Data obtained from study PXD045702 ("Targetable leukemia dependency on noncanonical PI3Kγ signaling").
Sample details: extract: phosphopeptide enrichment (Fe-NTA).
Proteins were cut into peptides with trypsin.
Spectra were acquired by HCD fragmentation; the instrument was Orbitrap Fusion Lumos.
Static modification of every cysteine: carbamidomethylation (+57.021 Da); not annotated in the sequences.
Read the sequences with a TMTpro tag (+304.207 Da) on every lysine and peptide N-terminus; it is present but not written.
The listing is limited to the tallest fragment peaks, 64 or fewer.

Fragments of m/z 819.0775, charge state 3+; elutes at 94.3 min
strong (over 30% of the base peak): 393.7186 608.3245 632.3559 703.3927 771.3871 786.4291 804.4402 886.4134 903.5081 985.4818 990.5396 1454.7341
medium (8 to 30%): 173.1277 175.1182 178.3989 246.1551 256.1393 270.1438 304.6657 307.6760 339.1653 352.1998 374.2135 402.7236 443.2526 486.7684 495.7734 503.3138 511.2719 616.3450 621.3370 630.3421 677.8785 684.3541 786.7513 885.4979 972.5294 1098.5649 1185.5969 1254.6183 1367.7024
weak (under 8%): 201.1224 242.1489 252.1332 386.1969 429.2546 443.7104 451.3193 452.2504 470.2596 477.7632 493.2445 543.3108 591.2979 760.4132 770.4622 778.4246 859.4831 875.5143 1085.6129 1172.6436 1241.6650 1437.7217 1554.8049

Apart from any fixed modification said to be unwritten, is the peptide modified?
Yep: phosphorylation on S9.

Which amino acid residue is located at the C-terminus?
Arginine, R.

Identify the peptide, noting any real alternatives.
PTEATVSLS[+79.9663]SLVDYPHQAR
Conf.: 95%
Other possibilities: nothing close

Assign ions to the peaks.
173.1277 int TV-CO | 175.1182 y1 | 201.1224 int TV | 246.1551 y2 | 256.1393 y4++ | 304.6657 y5++ | 374.2135 y3 | 386.1969 y6++ | 443.7104 y7++ | 493.2445 y8++ | 503.3138 b2 | 511.2719 y4 | 591.2979 y5-NH3 | 608.3245 y5 | 632.3559 b3 | 684.3541 y12-H3PO4++ | 703.3927 b4 | 771.3871 y6 | 804.4402 b5 | 875.5143 a6 | 885.4979 b6-H2O | 886.4134 y7 | 903.5081 b6 | 972.5294 b7-H2O | 985.4818 y8 | 990.5396 b7 | 1085.6129 b8-H2O | 1098.5649 y9 | 1172.6436 b9-H3PO4 | 1185.5969 y10 | 1254.6183 y11-H3PO4 | 1367.7024 y12-H3PO4 | 1454.7341 y13-H3PO4

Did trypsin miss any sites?
The peptide contains none.

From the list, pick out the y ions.
y1, y2, y3, y4, y5, y6, y7, y8, y9 and y10.

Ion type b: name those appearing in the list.
b2, b3, b4, b5, b6 and b7.

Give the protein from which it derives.
Rho GTPase-activating protein 45 (ARHGAP45, Q92619), residues 943 to 961.